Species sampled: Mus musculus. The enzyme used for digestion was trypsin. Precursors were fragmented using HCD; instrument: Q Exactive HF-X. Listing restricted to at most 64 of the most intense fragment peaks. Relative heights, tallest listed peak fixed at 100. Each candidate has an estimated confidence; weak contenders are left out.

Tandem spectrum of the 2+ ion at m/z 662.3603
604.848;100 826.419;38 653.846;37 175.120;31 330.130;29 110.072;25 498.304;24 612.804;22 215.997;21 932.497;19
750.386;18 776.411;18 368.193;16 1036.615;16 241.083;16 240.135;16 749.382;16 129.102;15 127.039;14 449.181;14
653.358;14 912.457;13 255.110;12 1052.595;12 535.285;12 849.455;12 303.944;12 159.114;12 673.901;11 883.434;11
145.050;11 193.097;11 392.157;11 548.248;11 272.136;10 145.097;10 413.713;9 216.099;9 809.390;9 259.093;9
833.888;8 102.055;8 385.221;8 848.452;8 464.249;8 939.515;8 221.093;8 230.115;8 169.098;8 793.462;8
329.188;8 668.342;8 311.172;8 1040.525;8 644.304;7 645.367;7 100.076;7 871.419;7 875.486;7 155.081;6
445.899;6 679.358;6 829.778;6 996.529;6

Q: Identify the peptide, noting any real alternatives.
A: DRLLPPTQNNR
Confidence in the match: 99%

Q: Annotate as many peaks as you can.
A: 604.848: y_10 2+, 826.419: y_7, 653.846: precursor-NH3 2+, 175.120: y_1, 498.304: b_4, 368.193: b_3-NH3, 653.358: precursor-H2O 2+, 255.110: b_2-NH3, 1052.595: y_9, 272.136: b_2, 413.713: y_7 2+, 809.390: y_7-NH3, 385.221: b_3, 793.462: b_7

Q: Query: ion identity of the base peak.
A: The ion y_10 2+ gives the peak at m/z 604.848; it corresponds to the last 10 residues (RLLPPTQNNR), charge 2+.

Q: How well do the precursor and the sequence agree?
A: Theoretical m/z 662.3600; mass error +0.4 ppm.

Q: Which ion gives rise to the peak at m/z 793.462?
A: m/z 793.462 = b_7; the first 7 residues (DRLLPPT), charge 1+.

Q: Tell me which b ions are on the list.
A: b2, b3, b4 and b7.